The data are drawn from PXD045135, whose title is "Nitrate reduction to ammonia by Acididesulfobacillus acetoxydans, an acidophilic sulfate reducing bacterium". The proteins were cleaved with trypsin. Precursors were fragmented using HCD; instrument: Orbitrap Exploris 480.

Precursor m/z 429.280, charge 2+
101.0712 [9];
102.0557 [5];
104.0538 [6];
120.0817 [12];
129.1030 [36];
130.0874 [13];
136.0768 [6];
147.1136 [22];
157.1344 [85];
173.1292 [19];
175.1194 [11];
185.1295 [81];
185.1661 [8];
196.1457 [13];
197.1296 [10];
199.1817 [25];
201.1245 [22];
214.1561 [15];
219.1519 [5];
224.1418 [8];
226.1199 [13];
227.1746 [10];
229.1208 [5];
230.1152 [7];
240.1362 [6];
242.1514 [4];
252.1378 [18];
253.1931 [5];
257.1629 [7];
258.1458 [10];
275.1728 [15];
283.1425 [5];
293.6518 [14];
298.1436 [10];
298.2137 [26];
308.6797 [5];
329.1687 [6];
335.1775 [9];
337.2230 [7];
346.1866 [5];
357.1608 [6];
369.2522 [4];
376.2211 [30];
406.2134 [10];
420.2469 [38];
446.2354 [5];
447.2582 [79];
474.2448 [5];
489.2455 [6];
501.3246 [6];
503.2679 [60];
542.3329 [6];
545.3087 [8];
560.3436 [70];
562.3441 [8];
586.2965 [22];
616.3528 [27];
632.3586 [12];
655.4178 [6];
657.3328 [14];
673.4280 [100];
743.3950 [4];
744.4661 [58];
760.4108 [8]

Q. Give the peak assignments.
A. 147.1136: y1 | 275.1728: y2 | 376.2211: y3 | 447.2582: y4 | 560.3436: y5 | 673.4280: y6 | 744.4661: y7 | 185.1295: b2 | 298.2137: b3 | 129.1030: y1-H2O | 130.0874: y1-NH3 | 257.1629: y2-H2O | 258.1458: y2-NH3 | 542.3329: y5-H2O | 655.4178: y6-H2O | 157.1344: a2 | 199.1817: int LI-CO | 227.1746: int LI | 230.1152: int TQ | 369.2522: int ALIA | 101.0712: immonium Q

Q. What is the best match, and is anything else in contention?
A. LALIATQK 0.99
Another precursor seems to contribute: QILPAGMK (2+), giving 242.1514: b2 | 335.1775: y3 | 406.2134: y4 | 503.2679: y5 | 616.3528: y6